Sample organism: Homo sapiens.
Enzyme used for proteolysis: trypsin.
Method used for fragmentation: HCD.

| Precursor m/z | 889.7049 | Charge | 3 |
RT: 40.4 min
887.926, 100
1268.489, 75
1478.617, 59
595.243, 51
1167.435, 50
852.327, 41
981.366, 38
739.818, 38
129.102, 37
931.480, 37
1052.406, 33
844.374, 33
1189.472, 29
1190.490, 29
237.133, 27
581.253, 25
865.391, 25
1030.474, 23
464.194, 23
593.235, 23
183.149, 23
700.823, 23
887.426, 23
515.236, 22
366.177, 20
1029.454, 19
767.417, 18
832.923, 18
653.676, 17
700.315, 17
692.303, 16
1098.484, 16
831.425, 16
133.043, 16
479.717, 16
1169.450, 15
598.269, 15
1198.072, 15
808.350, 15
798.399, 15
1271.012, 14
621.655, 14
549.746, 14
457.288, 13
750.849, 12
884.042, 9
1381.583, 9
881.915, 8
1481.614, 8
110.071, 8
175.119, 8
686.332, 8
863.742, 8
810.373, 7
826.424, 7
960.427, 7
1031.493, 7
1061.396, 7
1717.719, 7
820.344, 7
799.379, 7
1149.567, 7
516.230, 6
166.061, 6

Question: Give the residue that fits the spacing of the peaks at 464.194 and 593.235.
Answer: Spacing 129.041 -> glutamate (E), residue mass 129.043.

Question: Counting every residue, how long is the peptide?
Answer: Residues: 22.

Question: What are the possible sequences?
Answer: KC[Carbamidomethyl]LSTHAC[Carbamidomethyl]AC[Carbamidomethyl]PLTDAEC[Carbamidomethyl]VEC[Carbamidomethyl]ER
Probability: 99%

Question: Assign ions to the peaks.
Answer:
110.071 immonium H
133.043 immonium C(cam)
175.119 y1
464.194 y3
479.717 b8++
515.236 b9++
593.235 y4
595.243 b10++
692.303 y5
700.315 b12++
700.823 b12++ M+1
739.818 y12++
750.849 b13++
798.399 b7
808.350 b14++
852.327 y6
884.042 prec-NH3+++
981.366 y7
1029.454 b9
1052.406 y8
1167.435 y9
1189.472 b10
1268.489 y10
1381.583 y11
1478.617 y12